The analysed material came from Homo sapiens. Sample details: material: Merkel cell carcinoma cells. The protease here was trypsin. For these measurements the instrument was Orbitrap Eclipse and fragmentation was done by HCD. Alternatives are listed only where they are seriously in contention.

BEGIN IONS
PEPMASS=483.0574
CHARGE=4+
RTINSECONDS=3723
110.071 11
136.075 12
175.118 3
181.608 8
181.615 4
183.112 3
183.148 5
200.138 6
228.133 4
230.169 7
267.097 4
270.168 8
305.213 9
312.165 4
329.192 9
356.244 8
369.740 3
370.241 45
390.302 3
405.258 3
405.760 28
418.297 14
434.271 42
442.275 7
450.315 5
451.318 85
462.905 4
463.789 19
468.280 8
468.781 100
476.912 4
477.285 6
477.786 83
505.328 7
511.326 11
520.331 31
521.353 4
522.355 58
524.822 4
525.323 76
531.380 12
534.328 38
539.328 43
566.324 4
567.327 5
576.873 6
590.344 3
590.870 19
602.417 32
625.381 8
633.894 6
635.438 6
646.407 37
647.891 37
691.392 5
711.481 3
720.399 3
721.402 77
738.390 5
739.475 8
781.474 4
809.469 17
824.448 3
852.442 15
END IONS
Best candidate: [TMTpro]-LIAHAGSLLNLAK[TMTpro]
Reliability: 0.99
Alternative assignments: none close
Modifications: a TMTpro tag on the N-terminus and a TMTpro tag on K13
Molecular formula: C76[13C]14H155N19[15N]4O22
Precursor error: -3.3 ppm
Explained intensity: 63%
Bond coverage: 12 of 12
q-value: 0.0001
From protein: Nucleolar protein 58 (NOP58, Q9Y2X3)
Residues: 298-310
Annotated peaks: 451.318 (y1+) | 522.355 (y2+) | 635.438 (y3+) | 418.297 (b1+) | 531.380 (b2+) | 602.417 (b3+) | 739.475 (b4+) | 370.241 (b4++) | 405.760 (b5++) | 434.271 (b6++) | 477.786 (b7++) | 534.328 (b8++) | 590.870 (b9++) | 647.891 (b10++) | 505.328 (y2-NH3+) | 468.781 (b7-H2O++) | 525.323 (b8-H2O++) | 390.302 (a1+) | 711.481 (a4+) | 200.138 (int LN-CO) | 228.133 (int LN) | 110.071 (imm H) | 305.213 (tag ion)